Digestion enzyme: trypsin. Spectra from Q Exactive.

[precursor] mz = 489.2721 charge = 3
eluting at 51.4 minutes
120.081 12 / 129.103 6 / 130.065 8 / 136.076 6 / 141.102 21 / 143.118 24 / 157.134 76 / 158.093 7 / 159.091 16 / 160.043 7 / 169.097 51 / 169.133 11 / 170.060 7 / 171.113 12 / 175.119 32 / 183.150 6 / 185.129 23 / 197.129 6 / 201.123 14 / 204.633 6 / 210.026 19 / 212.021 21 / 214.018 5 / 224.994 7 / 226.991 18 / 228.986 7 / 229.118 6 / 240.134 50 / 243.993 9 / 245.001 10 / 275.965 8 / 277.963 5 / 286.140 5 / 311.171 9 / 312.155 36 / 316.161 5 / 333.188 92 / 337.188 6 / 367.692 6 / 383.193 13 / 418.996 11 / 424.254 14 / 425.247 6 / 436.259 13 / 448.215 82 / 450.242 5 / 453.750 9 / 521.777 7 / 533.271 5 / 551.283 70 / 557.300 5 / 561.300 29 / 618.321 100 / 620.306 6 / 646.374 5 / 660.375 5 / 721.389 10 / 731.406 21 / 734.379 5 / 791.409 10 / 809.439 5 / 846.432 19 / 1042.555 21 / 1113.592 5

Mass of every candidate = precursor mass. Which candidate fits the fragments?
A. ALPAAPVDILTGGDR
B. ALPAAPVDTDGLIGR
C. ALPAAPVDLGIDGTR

C

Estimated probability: 99%
Ion assignments:
| m/z | ion |
|---|---|
| 141.10 | int. PA-CO |
| 143.12 | int. LG-CO |
| 157.13 | a2 |
| 158.09 | y1-NH3 |
| 169.10 | int. PA |
| 169.13 | int. PV-CO |
| 171.11 | int. LG |
| 175.12 | y1 |
| 185.13 | b2 |
| 197.13 | int. PV |
| 201.12 | int. DL-CO |
| 229.12 | int. DL |
| 240.13 | int. PAA |
| 286.14 | int. DLG |
| 312.16 | int. PVD |
| 316.16 | y3-NH3 |
| 333.19 | y3 |
| 337.19 | int. PAAP |
| 383.19 | int. APVD |
| 424.25 | b5 |
| 436.26 | int. PAAPV |
| 448.22 | y4 |
| 521.78 | y10(2+) |
| 551.28 | int. PAAPVD |
| 557.30 | y11(2+) |
| 561.30 | y5 |
| 618.32 | y6 |
| 731.41 | y7 |
| 846.43 | y8 |
| 1042.56 | y10 |
| 1113.59 | y11 |